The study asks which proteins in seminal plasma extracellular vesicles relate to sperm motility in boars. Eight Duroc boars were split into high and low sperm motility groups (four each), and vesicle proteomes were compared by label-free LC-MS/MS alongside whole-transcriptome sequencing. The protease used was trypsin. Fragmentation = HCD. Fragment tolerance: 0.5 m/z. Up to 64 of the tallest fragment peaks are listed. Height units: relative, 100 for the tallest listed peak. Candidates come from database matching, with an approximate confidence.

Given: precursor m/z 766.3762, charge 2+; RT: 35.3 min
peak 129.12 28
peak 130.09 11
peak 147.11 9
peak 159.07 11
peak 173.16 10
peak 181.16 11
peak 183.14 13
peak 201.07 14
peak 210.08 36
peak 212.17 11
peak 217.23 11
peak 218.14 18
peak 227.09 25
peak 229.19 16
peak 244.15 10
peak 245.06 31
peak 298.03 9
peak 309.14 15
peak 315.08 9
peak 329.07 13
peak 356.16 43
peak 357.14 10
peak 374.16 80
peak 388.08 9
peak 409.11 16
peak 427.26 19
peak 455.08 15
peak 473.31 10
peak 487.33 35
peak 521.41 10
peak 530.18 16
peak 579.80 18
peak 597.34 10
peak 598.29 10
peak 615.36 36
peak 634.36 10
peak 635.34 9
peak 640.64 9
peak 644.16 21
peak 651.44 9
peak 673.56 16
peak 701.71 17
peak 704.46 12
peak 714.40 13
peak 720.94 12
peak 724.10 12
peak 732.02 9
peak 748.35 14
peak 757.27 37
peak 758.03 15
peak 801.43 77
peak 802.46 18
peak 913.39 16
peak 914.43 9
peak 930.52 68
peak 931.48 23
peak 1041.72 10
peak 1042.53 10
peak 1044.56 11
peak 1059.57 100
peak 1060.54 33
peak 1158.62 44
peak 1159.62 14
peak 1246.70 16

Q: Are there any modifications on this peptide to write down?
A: None.

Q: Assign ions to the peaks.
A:
147.11	y1
218.14	y2
487.33	y4
615.36	y5
801.43	y6
930.52	y7
1059.57	y8
1158.62	y9
579.80	y9^2
245.06	b2
473.31	b4
129.12	y1-H2O
597.34	y5-H2O
1042.53	y8-NH3
227.09	b2-H2O
455.08	b4-H2O
356.16	b3-H2O or y3-H2O
374.16	b3 or y3
757.27	precursor-H2O^2
159.07	Imm-W
802.46	y6 iso1
931.48	y7 iso1
1060.54	y8 iso1
1159.62	y9 iso1

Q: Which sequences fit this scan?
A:
* EDEVEEWQLRAK (99%)

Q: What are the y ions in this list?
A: y1, y2, y4, y5, y6, y7, y8 and y9.

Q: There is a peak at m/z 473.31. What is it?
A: m/z 473.31 is assigned as b4, that is, the first 4 residues (EDEV), charge 1+.

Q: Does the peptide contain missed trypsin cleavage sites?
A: 1: after R10.